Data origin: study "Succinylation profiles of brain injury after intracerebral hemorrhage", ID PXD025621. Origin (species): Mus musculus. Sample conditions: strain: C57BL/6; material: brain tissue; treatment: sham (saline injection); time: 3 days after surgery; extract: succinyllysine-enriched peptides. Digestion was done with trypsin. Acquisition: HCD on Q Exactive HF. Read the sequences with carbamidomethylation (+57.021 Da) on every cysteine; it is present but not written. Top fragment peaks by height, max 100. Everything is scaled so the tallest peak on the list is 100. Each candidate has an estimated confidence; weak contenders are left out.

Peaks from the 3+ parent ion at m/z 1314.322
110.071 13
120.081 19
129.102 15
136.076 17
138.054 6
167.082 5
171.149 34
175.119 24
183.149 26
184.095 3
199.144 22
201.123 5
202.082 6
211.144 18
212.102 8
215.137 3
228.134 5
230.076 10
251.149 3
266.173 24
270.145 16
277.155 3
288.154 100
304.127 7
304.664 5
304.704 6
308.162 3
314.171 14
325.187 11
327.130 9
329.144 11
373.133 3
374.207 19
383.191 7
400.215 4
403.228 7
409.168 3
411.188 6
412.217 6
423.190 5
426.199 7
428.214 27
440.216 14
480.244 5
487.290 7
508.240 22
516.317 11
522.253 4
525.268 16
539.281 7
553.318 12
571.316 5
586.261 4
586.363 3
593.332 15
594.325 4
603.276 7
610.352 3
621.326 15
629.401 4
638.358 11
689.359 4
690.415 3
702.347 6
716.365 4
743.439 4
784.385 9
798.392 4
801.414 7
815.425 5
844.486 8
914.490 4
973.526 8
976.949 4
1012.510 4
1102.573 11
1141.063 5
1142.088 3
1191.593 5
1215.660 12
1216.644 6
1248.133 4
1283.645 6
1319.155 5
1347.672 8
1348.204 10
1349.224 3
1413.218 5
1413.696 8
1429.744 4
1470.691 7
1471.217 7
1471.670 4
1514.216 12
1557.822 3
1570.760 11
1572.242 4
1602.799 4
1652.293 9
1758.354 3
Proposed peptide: VVDNPIYLSDMGAALTGAESHELQDVLEETNILK[Succinyl]R
ID confidence: very strong, 99%
Mods: succinylation on K34
Calculated monoisotopic mass: 3939.9412 Da
Backbone bonds with an ion: 27 of 34
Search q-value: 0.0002
Protein match: Lon protease homolog, mitochondrial (Lonp1, Q8CGK3)
Observed mass: 3939.944 Da
Peaks accounted for:
  110.07 immonium H
  136.08 immonium Y
  171.15 a(2)
  175.12 y(1)
  183.15 internal-PI-CO
  199.14 b(2)
  201.12 internal-LS
  202.08 internal-DN-CO
  211.14 internal-PI
  212.10 internal-NP
  215.14 internal-LT
  228.13 internal-NI
  230.08 internal-DN
  277.16 internal-IY
  314.17 b(3)
  325.19 internal-NPI
  327.13 internal-DNP
  329.14 internal-VDN
  374.21 internal-PIY
  400.22 a(4)
  403.23 y(2)
  411.19 b(4)-NH3
  426.20 internal-VDNP
  428.21 b(4)
  440.22 internal-DNPI
  487.29 internal-PIYL
  508.24 b(5)-NH3
  516.32 y(3)
  525.27 b(5)
  610.35 a(6)
  621.33 b(6)-NH3
  629.40 y(4)
  638.36 b(6)
  743.44 y(5)
  784.39 b(7)-NH3
  801.41 b(7)
  844.49 y(6)
  914.49 b(8)
  973.53 y(7)
  1012.51 y(16)²⁺
  1102.57 y(8)
  1141.06 y(19)²⁺
  1191.59 y(20)²⁺
  1215.66 y(9)
  1248.13 y(21)²⁺
  1283.65 y(22)²⁺
  1319.16 y(23)²⁺
  1347.67 y(24)²⁺
  1413.22 y(25)²⁺
  1429.74 y(11)
  1470.69 y(26)²⁺
  1514.22 y(27)²⁺
  1557.82 y(12)
  1570.76 y(28)²⁺
  1652.29 y(29)²⁺